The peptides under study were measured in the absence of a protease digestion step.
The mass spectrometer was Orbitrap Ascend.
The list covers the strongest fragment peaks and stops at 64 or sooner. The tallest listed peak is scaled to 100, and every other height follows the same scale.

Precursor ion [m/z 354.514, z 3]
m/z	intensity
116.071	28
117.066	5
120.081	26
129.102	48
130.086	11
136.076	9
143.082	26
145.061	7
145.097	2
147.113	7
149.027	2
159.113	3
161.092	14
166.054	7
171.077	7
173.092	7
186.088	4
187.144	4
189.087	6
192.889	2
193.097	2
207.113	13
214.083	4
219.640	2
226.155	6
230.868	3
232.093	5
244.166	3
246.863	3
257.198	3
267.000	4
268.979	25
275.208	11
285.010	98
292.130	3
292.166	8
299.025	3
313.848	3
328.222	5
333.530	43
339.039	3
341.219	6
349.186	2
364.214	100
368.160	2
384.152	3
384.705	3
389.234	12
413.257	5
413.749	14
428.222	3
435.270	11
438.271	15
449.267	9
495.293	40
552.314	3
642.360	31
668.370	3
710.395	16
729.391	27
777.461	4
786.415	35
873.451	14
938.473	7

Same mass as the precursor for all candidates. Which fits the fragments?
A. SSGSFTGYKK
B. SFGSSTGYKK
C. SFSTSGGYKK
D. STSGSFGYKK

D - STSGSFGYKK.

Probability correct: 99%
Peaks accounted for: {"120.081": "imm F", "129.102": "y1-H2O", "130.086": "y1-NH3", "136.076": "imm Y", "147.113": "y1", "161.092": "a2", "171.077": "b2-H2O", "189.087": "b2", "214.083": "internal-SGS-H2O", "219.640": "y3++", "232.093": "internal-SGS", "257.198": "y2-H2O", "275.208": "y2", "292.130": "internal-GSF", "349.186": "internal-GYK", "368.160": "internal-FGY", "384.705": "y7-H2O++", "428.222": "y8-H2O++", "438.271": "y3", "495.293": "y4", "642.360": "y5", "729.391": "y6", "786.415": "y7", "873.451": "y8"}